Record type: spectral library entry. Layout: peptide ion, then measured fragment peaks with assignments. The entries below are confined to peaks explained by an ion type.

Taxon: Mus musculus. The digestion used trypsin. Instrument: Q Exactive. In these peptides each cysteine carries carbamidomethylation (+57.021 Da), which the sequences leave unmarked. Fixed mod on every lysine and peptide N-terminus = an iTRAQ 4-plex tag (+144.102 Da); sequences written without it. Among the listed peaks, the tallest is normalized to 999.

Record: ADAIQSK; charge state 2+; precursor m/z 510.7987
145.108: 999 = intact tag
291.215: 981 = y1
331.173: 230 = b2
378.247: 953 = y2
402.211: 279 = b3
488.296: 343 = y3-H2O
489.279: 811 = y3-NH3
497.283: 110 = b4-H2O
501.796: 99 = prec-H2O++
506.306: 783 = y3
515.295: 764 = b4
643.355: 151 = b5
690.428: 106 = y5
730.386: 133 = b6
805.455: 97 = y6
Match confidence: 99%